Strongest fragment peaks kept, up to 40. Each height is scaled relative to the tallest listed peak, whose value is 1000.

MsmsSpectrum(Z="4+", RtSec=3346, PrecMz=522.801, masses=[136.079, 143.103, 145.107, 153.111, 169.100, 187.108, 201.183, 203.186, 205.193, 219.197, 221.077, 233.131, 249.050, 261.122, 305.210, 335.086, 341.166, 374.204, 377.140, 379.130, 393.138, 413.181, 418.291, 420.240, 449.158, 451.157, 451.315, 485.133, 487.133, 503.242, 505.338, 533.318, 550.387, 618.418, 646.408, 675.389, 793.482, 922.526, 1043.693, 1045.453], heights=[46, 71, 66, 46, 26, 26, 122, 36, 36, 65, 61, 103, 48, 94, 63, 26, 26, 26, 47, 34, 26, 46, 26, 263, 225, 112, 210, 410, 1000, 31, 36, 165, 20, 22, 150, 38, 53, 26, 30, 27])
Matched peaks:
mz,ion
136.08,imm(Y)
305.21,whole tag
420.24,b1
451.32,y1
505.34,a2
533.32,b2
550.39,y2
618.42,a3
646.41,b3
793.48,b4
922.53,y5
First choice: (itraq8)-DILFPYIEENVK(itraq8)
Confidence: 99%
PTMs: an iTRAQ 8-plex tag on the N-terminus and an iTRAQ 8-plex tag on K12 | Molecular formula: C84[13C]14H154N20[15N]2O27 | Monoisotopic mass: 2087.1764 Da | Explained intensity: 26% | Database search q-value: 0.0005 | Protein's organism: Homo sapiens

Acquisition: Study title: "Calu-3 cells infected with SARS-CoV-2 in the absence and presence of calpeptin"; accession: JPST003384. The sample material stems from Homo sapiens. Recorded for this sample: strain: Calu-3; material: cells. Enzyme: trypsin. What were the spectra measured on? TripleTOF 5600.